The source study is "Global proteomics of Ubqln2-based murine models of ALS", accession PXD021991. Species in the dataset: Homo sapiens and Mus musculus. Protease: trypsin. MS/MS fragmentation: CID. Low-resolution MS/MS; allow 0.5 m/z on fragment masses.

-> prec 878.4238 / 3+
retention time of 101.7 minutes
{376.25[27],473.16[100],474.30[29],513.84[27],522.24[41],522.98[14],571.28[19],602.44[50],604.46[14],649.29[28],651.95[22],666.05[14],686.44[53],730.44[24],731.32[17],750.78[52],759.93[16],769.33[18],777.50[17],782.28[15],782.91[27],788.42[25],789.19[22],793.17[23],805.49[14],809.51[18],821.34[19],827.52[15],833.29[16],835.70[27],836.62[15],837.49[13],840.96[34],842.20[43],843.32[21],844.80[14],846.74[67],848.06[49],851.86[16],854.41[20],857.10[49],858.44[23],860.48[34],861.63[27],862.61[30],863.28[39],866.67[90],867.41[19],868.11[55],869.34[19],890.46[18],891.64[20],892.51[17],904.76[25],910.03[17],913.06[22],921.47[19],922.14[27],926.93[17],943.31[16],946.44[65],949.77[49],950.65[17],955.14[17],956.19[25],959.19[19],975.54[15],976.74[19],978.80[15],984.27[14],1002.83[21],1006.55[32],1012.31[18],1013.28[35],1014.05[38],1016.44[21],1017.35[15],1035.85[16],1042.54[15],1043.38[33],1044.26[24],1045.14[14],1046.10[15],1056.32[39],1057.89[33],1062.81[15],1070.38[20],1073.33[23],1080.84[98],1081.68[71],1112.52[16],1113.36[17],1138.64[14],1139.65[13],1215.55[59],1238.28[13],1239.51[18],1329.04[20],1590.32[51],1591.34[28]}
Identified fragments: y1 +K(tmt) at 376.25, y2 +P at 473.16, y3 +E at 602.44, y4 +Q at 730.44, y6 +SE at 946.44, y7 +P at 1043.38, y7 2+ at 522.24, y14 2+ at 913.06, b6 at 956.19, b8 +C(cam)V at 1215.55, b9 2+ +S at 651.95, b16 2+ at 1016.44, b17 2+ +E at 1080.84, b10-H2O 2+ at 686.44, y2 iso1 at 474.30, y7 iso1 at 1044.26
Match: (tmt)-IM(ox)GFDFC(cam)VSSSNPSEQEPK(tmt)
Certainty: very high
Alternative assignments: none close
PTMs: a TMT 6/10/11-plex tag on the N-terminus, oxidation on M2, carbamidomethylation on C7 and a TMT 6/10/11-plex tag on K19; Elemental formula: C108[13C]8H179N25[15N]2O38S2; Precursor mass error: -2.2 ppm; Matched intensity: 25%; Bond coverage: 10 of 18; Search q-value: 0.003; Species: Mus musculus; Order not shown by the fragments: I1-D5, C7-V8, S10-N12, S14-E15